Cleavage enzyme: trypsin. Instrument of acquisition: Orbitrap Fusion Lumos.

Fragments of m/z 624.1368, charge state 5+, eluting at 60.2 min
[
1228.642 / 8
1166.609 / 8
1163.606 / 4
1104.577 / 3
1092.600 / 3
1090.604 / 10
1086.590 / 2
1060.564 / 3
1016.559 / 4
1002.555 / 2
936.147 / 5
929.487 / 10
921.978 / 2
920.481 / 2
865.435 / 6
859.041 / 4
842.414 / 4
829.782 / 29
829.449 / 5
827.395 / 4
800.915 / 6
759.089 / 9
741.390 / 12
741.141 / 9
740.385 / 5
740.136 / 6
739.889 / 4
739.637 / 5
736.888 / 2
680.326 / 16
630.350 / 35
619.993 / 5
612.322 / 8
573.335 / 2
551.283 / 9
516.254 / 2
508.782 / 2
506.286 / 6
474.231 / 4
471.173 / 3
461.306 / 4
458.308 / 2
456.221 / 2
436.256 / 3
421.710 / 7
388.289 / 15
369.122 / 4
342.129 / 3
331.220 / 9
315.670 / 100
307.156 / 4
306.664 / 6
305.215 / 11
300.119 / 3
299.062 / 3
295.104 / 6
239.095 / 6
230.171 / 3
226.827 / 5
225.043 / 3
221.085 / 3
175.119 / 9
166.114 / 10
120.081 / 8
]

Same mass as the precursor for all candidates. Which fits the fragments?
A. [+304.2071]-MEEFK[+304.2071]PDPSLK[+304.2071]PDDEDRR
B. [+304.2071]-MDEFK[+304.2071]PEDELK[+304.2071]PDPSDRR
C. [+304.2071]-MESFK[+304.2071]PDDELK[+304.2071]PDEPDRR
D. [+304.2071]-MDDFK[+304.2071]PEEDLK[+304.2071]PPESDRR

B; [+304.2071]-MDEFK[+304.2071]PEDELK[+304.2071]PDPSDRR. Matched b and y ions per candidate: 5 for A, 19 for B, 5 for C and 8 for D.

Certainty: very high, 99%
Matched peaks:
immonium F 120.08
y2++ 166.11
y1 175.12
internal DPS 300.12
intact tag 305.22
y5-H2O++ 306.66
y5-NH3++ 307.16
y5++ 315.67
y2 331.22
internal PED 342.13
y7++ 421.71
b1 436.26
internal PSDR 456.22
internal PEDE 471.17
y10+++ 506.29
y4-NH3 516.25
b2 551.28
y5-H2O 612.32
y13+++ 619.99
b5++ 630.35
b3 680.33
b11+++ 759.09
b8++ 800.92
b4 827.40
b13+++ 829.78
y7 842.41
b9++ 865.44
y13-H2O++ 920.48
b10++ 921.98
y13++ 929.49
internal PEDELK[+304.2071] 1016.56